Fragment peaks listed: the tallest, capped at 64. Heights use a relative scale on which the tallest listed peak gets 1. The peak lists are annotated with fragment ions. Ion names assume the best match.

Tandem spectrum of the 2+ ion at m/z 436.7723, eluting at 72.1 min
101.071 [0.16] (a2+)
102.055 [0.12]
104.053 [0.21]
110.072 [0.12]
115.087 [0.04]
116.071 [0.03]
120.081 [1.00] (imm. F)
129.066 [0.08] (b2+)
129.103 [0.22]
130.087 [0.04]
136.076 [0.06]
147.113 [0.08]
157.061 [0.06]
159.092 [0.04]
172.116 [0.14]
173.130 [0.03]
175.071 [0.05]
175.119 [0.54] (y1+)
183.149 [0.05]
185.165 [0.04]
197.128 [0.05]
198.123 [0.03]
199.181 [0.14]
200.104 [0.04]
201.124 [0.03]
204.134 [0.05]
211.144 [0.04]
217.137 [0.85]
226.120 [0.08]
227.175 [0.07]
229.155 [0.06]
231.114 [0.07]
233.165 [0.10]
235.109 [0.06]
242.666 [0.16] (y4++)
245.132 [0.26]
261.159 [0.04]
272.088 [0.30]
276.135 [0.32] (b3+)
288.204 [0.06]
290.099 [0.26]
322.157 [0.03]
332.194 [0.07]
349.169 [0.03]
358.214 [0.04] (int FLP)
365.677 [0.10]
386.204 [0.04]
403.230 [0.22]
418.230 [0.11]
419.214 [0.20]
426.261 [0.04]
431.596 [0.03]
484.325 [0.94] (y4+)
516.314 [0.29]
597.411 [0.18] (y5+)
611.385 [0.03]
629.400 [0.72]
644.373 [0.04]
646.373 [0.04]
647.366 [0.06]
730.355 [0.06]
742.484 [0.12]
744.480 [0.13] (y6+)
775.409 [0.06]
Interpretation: GAFLPIVR
Match confidence: 90%
Modifications: none; Formula: C42H69N11O9; Calculated mass: 871.5280 Da; Matched intensity: 36%; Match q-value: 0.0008; Precursor neutral mass: 871.530 Da; Termini: one end was not made by the enzyme; Residues whose order the peaks leave open: G1-A2, P5-V7

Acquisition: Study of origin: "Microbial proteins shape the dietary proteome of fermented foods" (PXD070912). Sample conditions: material: tempeh; extract: SDS lysate, S-Trap tryptic peptides. The proteins had been digested by trypsin. Which instrument and fragmentation? Orbitrap Exploris 480 and HCD.